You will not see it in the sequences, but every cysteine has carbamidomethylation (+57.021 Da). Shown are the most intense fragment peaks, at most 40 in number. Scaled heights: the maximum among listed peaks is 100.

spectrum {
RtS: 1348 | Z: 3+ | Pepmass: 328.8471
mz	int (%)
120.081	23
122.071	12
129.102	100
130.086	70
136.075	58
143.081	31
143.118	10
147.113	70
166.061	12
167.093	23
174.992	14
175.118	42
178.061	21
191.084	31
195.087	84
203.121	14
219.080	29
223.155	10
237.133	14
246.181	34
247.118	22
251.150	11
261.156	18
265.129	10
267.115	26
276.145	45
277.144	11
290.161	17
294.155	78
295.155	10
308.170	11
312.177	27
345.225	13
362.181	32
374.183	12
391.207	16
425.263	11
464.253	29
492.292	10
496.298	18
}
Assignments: 147.113 (y1 +K), 261.156 (y2 +N), 294.155 (b3 +GVH), 464.253 (b5 +LG), 130.086 (y1-17), 276.145 (b3-18), 129.102 (a2), 223.155 (int(HL-28)), 237.133 (int(VH)), 251.150 (int(HL)), 308.170 (int(HLG)), 136.075 (imm Y)
Suggested sequence: GVHLGPYNK, 95%
Modifications: none
Share of listed intensity explained: 46%
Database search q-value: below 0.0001
Protein: Superoxide dismutase [Cu-Zn] (sodC, B4EW24)
Position in protein: 99-107
Organism: Proteus mirabilis
Order not fixed by the main ion series: G1-H3, L4-G5, P6-Y7

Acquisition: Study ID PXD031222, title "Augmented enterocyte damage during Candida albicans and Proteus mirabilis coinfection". Species in the dataset: Candida albicans and Proteus mirabilis HI4320. Recorded for this sample: strain: HI4320; medium: KBM cell culture medium; treatment: none (unconditioned medium); time: 5 h. Digestion protease: trypsin. Run on Q Exactive HF.